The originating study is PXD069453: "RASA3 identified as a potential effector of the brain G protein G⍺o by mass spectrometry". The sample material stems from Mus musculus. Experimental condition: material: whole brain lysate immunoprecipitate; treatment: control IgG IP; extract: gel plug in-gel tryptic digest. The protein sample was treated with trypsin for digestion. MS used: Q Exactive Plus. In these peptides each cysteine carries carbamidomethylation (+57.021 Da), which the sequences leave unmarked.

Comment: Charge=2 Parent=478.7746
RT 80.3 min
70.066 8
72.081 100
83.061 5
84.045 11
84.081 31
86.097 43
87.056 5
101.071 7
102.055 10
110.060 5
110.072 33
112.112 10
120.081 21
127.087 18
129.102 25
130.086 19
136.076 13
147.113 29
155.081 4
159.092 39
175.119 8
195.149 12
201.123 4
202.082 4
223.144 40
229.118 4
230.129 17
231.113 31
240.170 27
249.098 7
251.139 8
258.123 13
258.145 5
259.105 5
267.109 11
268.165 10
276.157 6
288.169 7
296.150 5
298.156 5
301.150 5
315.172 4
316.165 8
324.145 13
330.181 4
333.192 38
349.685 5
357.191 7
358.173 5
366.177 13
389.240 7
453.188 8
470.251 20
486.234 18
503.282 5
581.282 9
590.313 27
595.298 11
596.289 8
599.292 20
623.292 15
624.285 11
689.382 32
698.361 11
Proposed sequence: (+26)-QIVSNLEK
Confidence in the match: low, 40%
Next best: (+26)-QLVSNLEK [low, 40%]
Observed mass: 955.535 Da
Peak annotations for the leading candidate:
72.081 → imm V
84.045 → imm E-H2O
84.081 → imm K-NH3
86.097 → imm L/I
87.056 → imm N
101.071 → imm Q
102.055 → imm E
127.087 → a(1)+
129.102 → y(1)-H2O+
130.086 → y(1)-NH3+
147.113 → y(1)+
155.081 → b(1)+
240.170 → a(2)+
251.139 → b(2)-NH3+
258.145 → y(2)-H2O+
268.165 → b(2)+
276.157 → y(2)+
301.150 → VSN internal
389.240 → y(3)+
503.282 → y(4)+
590.313 → y(5)+
689.382 → y(6)+